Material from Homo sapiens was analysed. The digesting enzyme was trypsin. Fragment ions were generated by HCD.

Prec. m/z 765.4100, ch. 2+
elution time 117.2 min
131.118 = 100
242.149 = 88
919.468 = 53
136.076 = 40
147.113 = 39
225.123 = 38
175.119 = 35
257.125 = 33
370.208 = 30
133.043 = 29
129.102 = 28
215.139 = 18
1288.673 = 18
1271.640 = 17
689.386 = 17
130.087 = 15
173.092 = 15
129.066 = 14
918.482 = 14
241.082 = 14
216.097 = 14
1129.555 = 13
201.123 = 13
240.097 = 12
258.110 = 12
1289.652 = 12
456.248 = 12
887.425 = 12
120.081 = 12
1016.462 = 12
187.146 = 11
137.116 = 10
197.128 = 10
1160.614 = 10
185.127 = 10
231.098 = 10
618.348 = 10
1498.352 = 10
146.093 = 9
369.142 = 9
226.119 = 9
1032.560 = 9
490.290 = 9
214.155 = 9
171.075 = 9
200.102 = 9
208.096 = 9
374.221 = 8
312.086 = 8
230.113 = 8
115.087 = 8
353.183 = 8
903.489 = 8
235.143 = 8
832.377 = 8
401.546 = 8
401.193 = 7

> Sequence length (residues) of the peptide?
It contains 13 residues.

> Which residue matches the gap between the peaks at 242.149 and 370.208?
Gap 128.059: glutamine (Q), residue mass 128.059.

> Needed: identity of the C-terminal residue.
Lysine (K)

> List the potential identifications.
LQQQLTQ(+0.98)AQETLK (confidence 0.98)

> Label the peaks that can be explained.
242.149  b2
919.468  y8
147.113  y1
225.123  b2-NH3
370.208  b3
129.102  y1-H2O
1288.673  y11
1271.640  y11-NH3
689.386  y6
130.087  y1-NH3
1160.614  y10
618.348  y5
1032.560  y9
490.290  y4
214.155  a2
353.183  b3-NH3

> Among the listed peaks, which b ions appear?
b2 and b3.